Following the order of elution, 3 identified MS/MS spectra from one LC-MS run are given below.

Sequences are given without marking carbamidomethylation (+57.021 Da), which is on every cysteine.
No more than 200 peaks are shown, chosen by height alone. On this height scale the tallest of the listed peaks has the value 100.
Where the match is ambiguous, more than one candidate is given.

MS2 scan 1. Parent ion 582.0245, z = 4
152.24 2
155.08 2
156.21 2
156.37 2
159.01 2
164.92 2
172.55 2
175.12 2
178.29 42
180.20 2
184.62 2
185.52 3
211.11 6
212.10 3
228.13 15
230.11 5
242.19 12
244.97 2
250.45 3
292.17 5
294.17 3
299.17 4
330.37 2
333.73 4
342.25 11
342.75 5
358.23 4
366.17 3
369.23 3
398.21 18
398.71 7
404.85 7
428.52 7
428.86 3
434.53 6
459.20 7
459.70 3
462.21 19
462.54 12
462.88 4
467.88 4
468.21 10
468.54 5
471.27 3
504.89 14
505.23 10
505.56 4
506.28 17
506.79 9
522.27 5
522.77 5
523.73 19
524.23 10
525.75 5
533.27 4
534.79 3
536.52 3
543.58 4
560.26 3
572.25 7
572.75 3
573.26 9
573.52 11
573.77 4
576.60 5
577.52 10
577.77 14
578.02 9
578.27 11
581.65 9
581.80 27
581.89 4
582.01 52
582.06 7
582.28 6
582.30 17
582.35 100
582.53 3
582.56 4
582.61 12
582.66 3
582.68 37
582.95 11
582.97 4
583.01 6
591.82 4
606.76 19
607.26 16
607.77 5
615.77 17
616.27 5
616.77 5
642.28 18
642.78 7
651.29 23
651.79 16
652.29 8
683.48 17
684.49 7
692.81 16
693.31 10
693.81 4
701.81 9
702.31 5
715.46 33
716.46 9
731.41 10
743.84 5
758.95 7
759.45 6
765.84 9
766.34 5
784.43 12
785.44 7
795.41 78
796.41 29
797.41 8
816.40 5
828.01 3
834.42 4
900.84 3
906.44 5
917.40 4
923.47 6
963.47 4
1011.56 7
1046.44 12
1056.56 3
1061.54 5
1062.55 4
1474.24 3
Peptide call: RHGHNEADEPSATQPLM[Oxidation]YQK - 90%
Peak assignments: 211.11 (y(3)-17^2) | 212.10 (internal TQ-18) | 230.11 (internal TQ) | 294.17 (b(2)) | 366.17 (b(6)^2) | 398.21 (y(6)^2) | 398.71 (y(6)^2+i) | 434.53 (b(12)^3) | 459.20 (b(8)^2) | 459.70 (b(8)^2+i) | 468.21 (b(13)^3) | 468.54 (b(13)^3+i) | 523.73 (b(9)^2) | 524.23 (b(9)^2+i) | 572.25 (b(10)^2) | 572.75 (b(10)^2+i) | 577.52 (prec-18^4) | 577.77 (prec-17^4) | 578.02 (prec-17^4+i) | 578.27 (prec-17^4+2i) | 606.76 (b(11)-18^2) | 607.26 (b(11)-18^2+i) | 607.77 (b(11)-18^2+2i) | 615.77 (b(11)^2) | 616.27 (b(11)^2+i) | 616.77 (b(11)^2+2i) | 642.28 (b(12)-18^2) | 642.78 (b(12)-18^2+i) | 651.29 (b(12)^2) | 651.79 (b(12)^2+i) | 652.29 (b(12)^2+2i) | 692.81 (b(13)-18^2) | 693.31 (b(13)-18^2+i) | 693.81 (b(13)-18^2+2i) | 701.81 (b(13)^2) | 702.31 (b(13)^2+i) | 731.41 (y(6)-64) | 765.84 (b(14)^2) | 766.34 (b(14)^2+i) | 795.41 (y(6)) | 796.41 (y(6)+i) | 797.41 (y(6)+2i) | 906.44 (y(7)-17) | 917.40 (b(8)) | 923.47 (y(7)) | 1046.44 (b(9))

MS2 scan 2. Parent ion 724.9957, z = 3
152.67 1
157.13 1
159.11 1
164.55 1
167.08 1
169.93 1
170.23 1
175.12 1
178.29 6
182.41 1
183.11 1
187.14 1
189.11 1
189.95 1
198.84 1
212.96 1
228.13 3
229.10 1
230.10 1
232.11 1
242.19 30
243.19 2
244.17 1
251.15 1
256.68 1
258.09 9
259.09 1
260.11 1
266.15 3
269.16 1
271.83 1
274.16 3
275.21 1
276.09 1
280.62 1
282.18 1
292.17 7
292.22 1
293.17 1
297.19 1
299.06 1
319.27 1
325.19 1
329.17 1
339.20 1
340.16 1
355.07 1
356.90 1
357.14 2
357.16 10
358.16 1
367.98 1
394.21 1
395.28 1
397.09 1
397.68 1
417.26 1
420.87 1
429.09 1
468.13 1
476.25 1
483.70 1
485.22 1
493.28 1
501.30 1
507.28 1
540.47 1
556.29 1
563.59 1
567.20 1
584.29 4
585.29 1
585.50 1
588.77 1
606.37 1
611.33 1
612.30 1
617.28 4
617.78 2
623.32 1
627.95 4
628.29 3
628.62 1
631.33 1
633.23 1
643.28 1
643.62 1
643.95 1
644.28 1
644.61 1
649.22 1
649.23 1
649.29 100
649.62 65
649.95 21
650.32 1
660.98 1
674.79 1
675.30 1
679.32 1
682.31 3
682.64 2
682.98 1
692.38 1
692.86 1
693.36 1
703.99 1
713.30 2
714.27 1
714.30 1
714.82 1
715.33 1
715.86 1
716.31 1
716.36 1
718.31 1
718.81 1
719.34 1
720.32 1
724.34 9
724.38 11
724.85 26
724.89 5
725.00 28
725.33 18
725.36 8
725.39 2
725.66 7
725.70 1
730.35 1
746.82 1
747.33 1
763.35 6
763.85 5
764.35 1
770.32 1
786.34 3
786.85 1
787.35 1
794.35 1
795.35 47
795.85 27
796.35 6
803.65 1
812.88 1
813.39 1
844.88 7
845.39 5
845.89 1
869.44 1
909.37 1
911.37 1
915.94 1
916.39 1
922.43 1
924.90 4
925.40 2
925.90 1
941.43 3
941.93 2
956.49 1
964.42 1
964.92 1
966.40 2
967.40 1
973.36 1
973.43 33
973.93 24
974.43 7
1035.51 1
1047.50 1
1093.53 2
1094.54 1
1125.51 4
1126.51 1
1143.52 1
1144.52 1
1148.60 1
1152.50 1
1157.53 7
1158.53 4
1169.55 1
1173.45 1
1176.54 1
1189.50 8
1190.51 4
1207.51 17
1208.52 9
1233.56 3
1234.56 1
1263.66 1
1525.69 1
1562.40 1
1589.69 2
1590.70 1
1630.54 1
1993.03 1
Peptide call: AGVPCVPGSDGPLGDDM[Oxidation]DKNR - 90%
Peak assignments: 175.12 (y(1)) | 228.13 (b(3)) | 297.19 (a(4)) | 325.19 (b(4)) | 340.16 (y(5)^2) | 357.14 (internal PGSD) | 357.16 (internal VPC) | 358.16 (internal VPC+i) | 397.68 (y(6)^2) | 417.26 (y(3)) | 483.70 (y(8)^2) | 485.22 (b(5)) | 556.29 (a(6)) | 584.29 (b(6)) | 585.29 (b(6)+i) | 588.77 (y(10)^2) | 617.28 (y(11)^2) | 617.78 (y(11)^2+i) | 649.29 (y(18)^3) | 649.62 (y(18)^3+i) | 649.95 (y(18)^3+2i) | 674.79 (y(12)^2) | 675.30 (y(12)^2+i) | 679.32 (y(5)) | 682.31 (y(19)^3) | 682.64 (y(19)^3+i) | 682.98 (y(19)^3+2i) | 714.82 (y(14)-64^2) | 715.33 (y(14)-64^2+i) | 718.31 (y(13)^2) | 718.81 (y(13)^2+i) | 725.00 (prec^3) | 725.33 (prec^3+i) | 725.66 (prec^3+2i) | 730.35 (y(6)-64) | 746.82 (y(14)^2) | 747.33 (y(14)^2+i) | 763.35 (y(15)-64^2) | 763.85 (y(15)-64^2+i) | 764.35 (y(15)-64^2+2i) | 786.34 (y(15)-18^2) | 786.85 (y(15)-18^2+i) | 787.35 (y(15)-18^2+2i) | 794.35 (y(6)) | 795.35 (y(15)^2) | 795.85 (y(15)^2+i) | 796.35 (y(15)^2+2i) | 812.88 (y(16)-64^2) | 813.39 (y(16)-64^2+i) | 844.88 (y(16)^2) | 845.39 (y(16)^2+i) | 845.89 (y(16)^2+2i) | 909.37 (y(7)) | 916.39 (y(17)-17^2) | 924.90 (y(17)^2) | 925.40 (y(17)^2+i) | 925.90 (y(17)^2+2i) | 941.43 (y(18)-64^2) | 941.93 (y(18)-64^2+i) | 964.42 (y(18)-18^2) | 964.92 (y(18)-17^2) | 966.40 (y(8)) | 967.40 (y(8)+i) | 973.43 (y(18)^2) | 973.93 (y(18)^2+i) | 974.43 (y(18)^2+2i) | 1169.55 (y(11)-64) | 1176.54 (y(10)) | 1233.56 (y(11)) | 1234.56 (y(11)+i) | 1525.69 (y(15)-64) | 1589.69 (y(15)) | 1590.70 (y(15)+i)

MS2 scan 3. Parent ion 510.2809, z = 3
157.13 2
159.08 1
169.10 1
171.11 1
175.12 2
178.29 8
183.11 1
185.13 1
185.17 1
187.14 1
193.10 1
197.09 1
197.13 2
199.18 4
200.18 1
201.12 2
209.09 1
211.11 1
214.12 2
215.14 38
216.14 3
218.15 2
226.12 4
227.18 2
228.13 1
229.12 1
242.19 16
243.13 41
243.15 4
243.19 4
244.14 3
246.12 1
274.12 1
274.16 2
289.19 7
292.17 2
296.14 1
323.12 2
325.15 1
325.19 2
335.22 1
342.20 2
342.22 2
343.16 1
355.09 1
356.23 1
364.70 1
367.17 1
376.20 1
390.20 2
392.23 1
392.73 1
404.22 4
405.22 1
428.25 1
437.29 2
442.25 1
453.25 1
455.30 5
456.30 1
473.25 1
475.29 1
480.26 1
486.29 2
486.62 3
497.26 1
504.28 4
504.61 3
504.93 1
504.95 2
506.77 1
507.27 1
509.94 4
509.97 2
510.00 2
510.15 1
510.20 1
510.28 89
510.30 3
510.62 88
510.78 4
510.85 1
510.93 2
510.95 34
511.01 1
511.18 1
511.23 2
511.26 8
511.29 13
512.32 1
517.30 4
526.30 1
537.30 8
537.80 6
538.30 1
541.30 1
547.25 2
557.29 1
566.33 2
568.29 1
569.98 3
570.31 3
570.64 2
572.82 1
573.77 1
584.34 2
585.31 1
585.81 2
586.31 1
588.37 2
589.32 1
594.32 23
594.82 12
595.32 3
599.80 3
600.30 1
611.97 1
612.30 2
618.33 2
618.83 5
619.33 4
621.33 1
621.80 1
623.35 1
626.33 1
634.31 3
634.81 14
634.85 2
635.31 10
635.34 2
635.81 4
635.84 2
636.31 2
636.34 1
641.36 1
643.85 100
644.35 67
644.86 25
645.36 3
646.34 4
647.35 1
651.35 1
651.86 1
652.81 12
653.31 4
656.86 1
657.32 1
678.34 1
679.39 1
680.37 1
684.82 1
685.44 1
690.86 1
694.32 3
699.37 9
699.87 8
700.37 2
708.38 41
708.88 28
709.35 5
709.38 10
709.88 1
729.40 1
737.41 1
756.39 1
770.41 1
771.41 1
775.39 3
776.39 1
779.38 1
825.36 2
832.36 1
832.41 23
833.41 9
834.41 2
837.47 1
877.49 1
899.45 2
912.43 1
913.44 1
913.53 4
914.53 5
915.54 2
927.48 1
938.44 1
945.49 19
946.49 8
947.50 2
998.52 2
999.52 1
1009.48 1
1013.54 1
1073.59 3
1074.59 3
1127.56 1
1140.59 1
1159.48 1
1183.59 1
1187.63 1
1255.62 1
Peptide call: LEVNKLGEELDAAK - 99%
Peak assignments: 171.11 (internal LG) | 201.12 (y(2)-17) | 211.11 (internal EV-18) | 214.12 (internal VN) | 215.14 (a(2)) | 216.14 (a(2)+i) | 218.15 (y(2)) | 229.12 (internal EV) | 242.19 (internal KL) | 243.13 (b(2)) | 243.15 (internal NK) | 243.19 (internal KL+i) | 244.14 (b(2)+i) | 289.19 (y(3)) | 325.15 (internal EVN-18) | 342.20 (b(3)) | 342.22 (internal VNK) | 343.16 (internal EVN) | 356.23 (internal NKL) | 404.22 (y(4)) | 405.22 (y(4)+i) | 428.25 (internal KLGE) | 442.25 (b(8)^2) | 455.30 (internal VNKL) | 456.30 (internal VNKL+i) | 473.25 (y(9)^2) | 504.28 (prec-18^3) | 504.61 (prec-18^3+i) | 504.95 (prec-18^3+2i) | 506.77 (b(9)^2) | 510.28 (prec^3) | 510.62 (prec^3+i) | 517.30 (y(5)) | 537.30 (y(10)^2) | 537.80 (y(10)^2+i) | 538.30 (y(10)^2+2i) | 566.33 (b(5)-18) | 584.34 (b(5)) | 585.31 (y(11)-18^2) | 585.81 (y(11)-17^2) | 586.31 (y(11)-17^2+i) | 594.32 (y(11)^2) | 594.82 (y(11)^2+i) | 595.32 (y(11)^2+2i) | 634.85 (y(12)-18^2) | 643.85 (y(12)^2) | 644.35 (y(12)^2+i) | 644.86 (y(12)^2+2i) | 645.36 (y(12)^2+3i) | 646.34 (y(6)) | 647.35 (y(6)+i) | 699.37 (y(13)-18^2) | 699.87 (y(13)-18^2+i) | 700.37 (y(13)-18^2+2i) | 708.38 (y(13)^2) | 708.88 (y(13)^2+i) | 709.38 (y(13)^2+2i) | 709.88 (y(13)^2+3i) | 775.39 (y(7)) | 776.39 (y(7)+i) | 832.41 (y(8)) | 833.41 (y(8)+i) | 834.41 (y(8)+2i) | 927.48 (y(9)-18) | 945.49 (y(9)) | 946.49 (y(9)+i) | 947.50 (y(9)+2i) | 1073.59 (y(10)) | 1074.59 (y(10)+i) | 1187.63 (y(11))
Probable co-eluting peptide: ILTGHALMFEQDR (3+, m/z 510.93): 175.12 (y(1)) | 227.18 (b(2)) | 547.25 (y(4)) | 694.32 (y(5)) | 825.36 (y(6)) | 837.47 (b(8)) | 938.44 (y(7)) | 1009.48 (y(8))

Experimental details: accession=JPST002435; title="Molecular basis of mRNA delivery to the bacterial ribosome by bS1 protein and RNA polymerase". Sample: Escherichia coli. Conditions of this sample: fraction: peptide SEC fraction 10. Digestion protease: trypsin. The spectra come from Orbitrap Fusion Lumos, and fragmentation was by HCD.